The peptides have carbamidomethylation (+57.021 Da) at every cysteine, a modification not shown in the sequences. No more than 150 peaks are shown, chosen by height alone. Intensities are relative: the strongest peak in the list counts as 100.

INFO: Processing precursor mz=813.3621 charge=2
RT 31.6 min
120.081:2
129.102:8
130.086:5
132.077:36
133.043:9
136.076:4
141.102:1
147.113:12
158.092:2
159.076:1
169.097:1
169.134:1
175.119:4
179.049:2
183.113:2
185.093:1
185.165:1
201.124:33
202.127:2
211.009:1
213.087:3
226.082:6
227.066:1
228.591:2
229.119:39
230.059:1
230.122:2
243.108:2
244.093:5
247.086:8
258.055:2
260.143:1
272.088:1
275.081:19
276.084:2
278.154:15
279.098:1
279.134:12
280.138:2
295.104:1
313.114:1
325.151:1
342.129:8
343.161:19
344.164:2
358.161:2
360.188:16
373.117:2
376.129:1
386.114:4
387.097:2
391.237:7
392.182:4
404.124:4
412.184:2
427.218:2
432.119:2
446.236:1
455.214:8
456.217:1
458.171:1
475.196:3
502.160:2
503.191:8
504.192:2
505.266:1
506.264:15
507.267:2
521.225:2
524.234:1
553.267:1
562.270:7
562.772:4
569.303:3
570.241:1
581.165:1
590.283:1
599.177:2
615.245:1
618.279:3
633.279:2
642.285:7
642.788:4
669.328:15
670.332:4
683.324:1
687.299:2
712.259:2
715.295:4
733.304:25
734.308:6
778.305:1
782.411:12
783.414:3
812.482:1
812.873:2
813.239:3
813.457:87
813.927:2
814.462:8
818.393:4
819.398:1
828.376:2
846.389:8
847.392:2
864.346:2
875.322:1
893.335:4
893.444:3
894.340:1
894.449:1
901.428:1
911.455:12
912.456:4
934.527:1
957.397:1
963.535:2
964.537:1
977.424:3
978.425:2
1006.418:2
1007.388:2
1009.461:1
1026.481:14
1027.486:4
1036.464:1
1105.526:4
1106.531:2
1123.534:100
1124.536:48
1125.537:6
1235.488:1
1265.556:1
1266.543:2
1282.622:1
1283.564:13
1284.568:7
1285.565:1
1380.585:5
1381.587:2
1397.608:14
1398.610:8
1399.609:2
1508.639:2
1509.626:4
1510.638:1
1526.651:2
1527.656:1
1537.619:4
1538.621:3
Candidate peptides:
#1 VENCPDELYDIMK, very high
Modifications: only the fixed ones
Molecular formula: C69H108N16O25S2
Precursor error: -1.0 ppm
Backbone bonds with an ion: 12 of 12
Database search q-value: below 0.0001
Protein: Tyrosine-protein kinase Lyn (LYN, P07948)
Location: 465-477
Measured neutral mass: 1624.710 Da
Peaks accounted for: 129.10 is y(1)-H2O, 130.09 is y(1)-NH3, 133.04 is Imm-C(cam), 136.08 is Imm-Y, 147.11 is y(1), 185.09 is int. PD-CO, 201.12 is a(2), 202.13 is a(2) M+1, 213.09 is int. PD, 226.08 is int. EN-H2O, 229.12 is b(2), 230.12 is b(2) M+1, 244.09 is int. EN, 247.09 is int. NC-CO, 260.14 is y(2)-H2O, 275.08 is int. NC, 276.08 is int. NC M+1, 278.15 is y(2), 279.10 is int. YD, 325.15 is b(3)-H2O, 342.13 is int. PDE, 343.16 is b(3), 344.16 is b(3) M+1, 358.16 is int. DEL, 373.12 is int. CPD, 386.11 is int. ENC-H2O, 391.24 is y(3), 392.18 is int. LYD, 404.12 is int. ENC, 455.21 is int. PDEL, 456.22 is int. PDEL M+1, 475.20 is a(4), 502.16 is int. CPDE, 503.19 is b(4), 504.19 is b(4) M+1, 505.27 is int. LYDI, 506.26 is y(4), 507.27 is y(4) M+1, 521.23 is int. DELY, 553.27 is y(9)-H2O++, 562.27 is y(9)++, 562.77 is y(9)++ M+1, 618.28 is int. PDELY, 633.28 is y(10)-H2O++, 642.29 is y(10)++, 642.79 is y(10)++ M+1, 669.33 is y(5), 670.33 is y(5) M+1, 733.30 is int. PDELYD, 734.31 is int. PDELYD M+1, 782.41 is y(6), 783.41 is y(6) M+1, 893.44 is y(7)-H2O, 894.45 is y(7)-H2O M+1, 911.46 is y(7), 912.46 is y(7) M+1, 957.40 is b(8), 1009.46 is y(8)-NH3, 1026.48 is y(8), 1027.49 is y(8) M+1, 1105.53 is y(9)-H2O, 1106.53 is y(9)-H2O M+1, 1123.53 is y(9), 1124.54 is y(9) M+1, 1125.54 is y(9) M+2, 1235.49 is b(10), 1265.56 is y(10)-H2O, 1266.54 is y(10)-NH3, 1283.56 is y(10), 1284.57 is y(10) M+1, 1285.57 is y(10) M+2, 1380.59 is y(11)-NH3, 1381.59 is y(11)-NH3 M+1, 1397.61 is y(11), 1398.61 is y(11) M+1, 1399.61 is y(11) M+2, 1508.64 is y(12)-H2O, 1509.63 is y(12)-NH3, 1510.64 is y(12)-NH3 M+1, 1526.65 is y(12), 1527.66 is y(12) M+1

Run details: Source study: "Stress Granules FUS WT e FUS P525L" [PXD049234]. The biological source of the sample is Homo sapiens. The study characterises the protein content of stress granules in a neural human cell model carrying wild-type FUS or the ALS-linked FUS P525L mutant. Stress granules induced by arsenite were immunoprecipitated through GFP-tagged G3BP1, with beads-only controls, in triplicate. Recorded for this sample: material: stress granule immunoprecipitate; genotype: FUS P525L; treatment: anti-GFP pull-down (GFP-G3BP1); stress: sodium arsenite 0.5 mM. The peptides result from digestion with trypsin. For these measurements the instrument was Orbitrap Exploris 480 and fragmentation was done by HCD.